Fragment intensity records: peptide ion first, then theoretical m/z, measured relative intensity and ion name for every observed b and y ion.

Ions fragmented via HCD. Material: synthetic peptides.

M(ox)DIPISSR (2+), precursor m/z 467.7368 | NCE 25
175.119 10 y1
262.151 9 y2
263.070 290 b2
280.164 83 y5(2+)
336.706 12 y6(2+)
349.183 40 y3
376.154 390 b3
462.267 27 y4
473.206 5 b4
559.320 999 y5
586.291 2 b5
672.404 73 y6
787.431 31 y7

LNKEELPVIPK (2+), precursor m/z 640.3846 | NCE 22
147.113 18 y1
228.134 106 b2
244.166 999 y2
356.229 114 b3
357.250 75 y3
412.729 7 b7(2+)
462.263 4 b8(2+)
485.272 122 b4
518.805 21 b9(2+)
526.821 607 y9(2+)
553.371 225 y5
567.332 16 b10(2+)
583.843 221 y10(2+)
614.314 86 b5
666.455 116 y6
727.398 180 b6
795.497 196 y7
824.451 6 b7
923.520 91 b8
924.540 389 y8
1036.604 596 b9
1052.635 106 y9

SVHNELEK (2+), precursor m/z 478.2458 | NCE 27
147.113 93 y1
187.108 51 b2
276.155 29 y2
324.167 63 b3
385.196 999 y6(2+)
389.239 26 y3
434.730 69 y7(2+)
438.210 11 b4
518.282 18 y4
567.252 56 b5
632.325 155 y5
680.336 44 b6
769.384 430 y6
809.379 56 b7

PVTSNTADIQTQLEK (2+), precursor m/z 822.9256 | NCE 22
147.113 216 y1
197.128 670 b2
276.155 199 y2
298.176 463 b3
385.208 261 b4
389.239 357 y3
499.251 361 b5
517.298 169 y4
600.299 309 b6
618.346 486 y5
671.336 321 b7
724.865 846 y13(2+)
746.404 586 y6
774.399 84 y14(2+)
786.363 478 b8
859.488 598 y7
899.447 356 b9
974.515 719 y8
1045.552 926 y9
1146.600 610 y10
1256.612 99 b12
1260.643 476 y11
1347.675 539 y12
1369.696 165 b13
1448.723 999 y13
1498.738 89 b14

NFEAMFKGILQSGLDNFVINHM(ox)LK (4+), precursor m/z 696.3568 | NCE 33
147.113 150 y1
260.197 96 y2
262.119 999 b2
272.649 33 y4(2+)
329.671 49 y5(2+)
386.213 131 y6(2+)
391.161 530 b3
407.232 208 y3
435.747 139 y7(2+)
462.198 149 b4
509.281 148 y8(2+)
544.291 289 y4
566.303 198 y9(2+)
593.239 37 b5
623.816 181 y10(2+)
658.334 547 y5
680.358 133 y11(2+)
681.707 90 y18(3+)
708.869 248 y12(2+)
712.356 68 b13(2+)
730.729 195 y19(3+)
752.385 564 y13(2+)
771.418 913 y6
774.410 159 y20(3+)
792.732 64 b21(3+)
798.089 369 y21(3+)
816.414 202 y14(2+)
826.411 120 b15(2+)
841.103 230 y22(3+)
870.487 610 y7
872.956 279 y15(2+)
925.424 124 b8
929.498 52 y16(2+)
958.009 231 y17(2+)
1017.555 196 y8
1022.056 127 y18(2+)
1038.508 145 b9
1095.591 92 y19(2+)
1131.598 103 y9
1246.625 190 y10
1503.762 83 y13

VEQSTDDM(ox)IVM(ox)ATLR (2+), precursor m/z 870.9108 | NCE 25
175.119 185 y1
229.118 414 b2
288.203 275 y2
357.177 636 b3
389.251 399 y3
444.209 155 b4
460.288 557 y4
545.257 55 b5
607.323 919 y5
649.310 66 y11(2+)
660.284 67 b6
692.826 53 y12(2+)
706.392 999 y6
756.855 795 y13(2+)
819.476 486 y7
922.346 149 b8
966.511 292 y8
1035.430 169 b9
1081.538 539 y9
1134.498 145 b10
1196.565 812 y10
1281.534 67 b11
1297.613 540 y11
1384.645 892 y12
1512.703 199 y13

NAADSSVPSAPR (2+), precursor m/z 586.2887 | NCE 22
175.119 3 y1
186.087 341 b2
257.124 176 b3
272.172 75 y2
343.209 16 y3
372.151 127 b4
400.717 2 y8(2+)
430.241 24 y4
458.230 2 y9(2+)
459.183 72 b5
493.749 24 y10(2+)
527.294 999 y5
529.267 18 y11(2+)
546.215 51 b6
626.362 118 y6
645.284 144 b7
713.394 133 y7
742.337 5 b8
800.426 177 y8
829.369 3 b9
900.406 16 b10
915.453 301 y9
986.490 243 y10
1057.527 2 y11

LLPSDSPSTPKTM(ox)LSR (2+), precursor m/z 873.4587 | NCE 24
227.175 11 b2
567.303 16 y10(2+)
610.819 70 y11(2+)
613.319 14 b6
668.332 10 y12(2+)
711.848 11 y13(2+)
760.375 999 y14(2+)
816.917 29 y15(2+)
848.466 31 y7
898.452 8 b9
1036.546 8 y9
1133.598 61 y10
1220.630 23 y11
1422.689 12 y13
1519.742 38 y14